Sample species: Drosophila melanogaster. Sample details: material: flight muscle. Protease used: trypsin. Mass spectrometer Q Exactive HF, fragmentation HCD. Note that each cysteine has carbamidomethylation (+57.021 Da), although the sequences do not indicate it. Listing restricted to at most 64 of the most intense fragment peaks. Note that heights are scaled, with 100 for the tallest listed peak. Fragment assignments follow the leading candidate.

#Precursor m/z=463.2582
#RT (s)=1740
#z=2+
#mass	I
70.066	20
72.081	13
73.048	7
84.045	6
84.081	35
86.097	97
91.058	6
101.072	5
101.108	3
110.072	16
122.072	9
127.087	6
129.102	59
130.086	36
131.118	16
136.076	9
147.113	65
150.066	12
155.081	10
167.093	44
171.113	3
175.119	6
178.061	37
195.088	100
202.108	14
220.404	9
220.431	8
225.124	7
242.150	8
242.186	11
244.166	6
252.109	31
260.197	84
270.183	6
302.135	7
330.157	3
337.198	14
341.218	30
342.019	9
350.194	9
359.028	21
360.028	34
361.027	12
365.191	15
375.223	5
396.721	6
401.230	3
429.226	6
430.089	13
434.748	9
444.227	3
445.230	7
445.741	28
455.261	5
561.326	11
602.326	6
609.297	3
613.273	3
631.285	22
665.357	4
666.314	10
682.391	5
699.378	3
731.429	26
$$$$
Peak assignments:
* 195.088 = b_2
* 86.097 = imm(L/I)
* 260.197 = y_2
* 147.113 = y_1
* 129.102 = y_1-H2O
* 167.093 = a_2
* 130.086 = y_1-NH3
* 84.081 = imm(K-NH3)
* 252.109 = b_3
* 731.429 = y_7
* 110.072 = imm(H)
* 365.191 = b_4
* 337.198 = a_4
* 72.081 = imm(V)
* 242.186 = y_2-H2O
* 561.326 = y_5
* 434.748 = y_8^2+
* 302.135 = int. VSD
* 445.230 = y_4-NH3
* 270.183 = int. GIV
* 375.223 = y_3
* 101.108 = imm(K)
* 171.113 = int. GI
Plausible peptides: {"GHGIVSDLK": 0.99}
Molecular formula: C40H68N12O13
Calculated mass: 924.5029 Da
Intensity explained: 61%
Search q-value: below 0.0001
Protein match: Microtubule-associated protein futsch (futsch, Q9W596)
Order taken from the database: V5-S6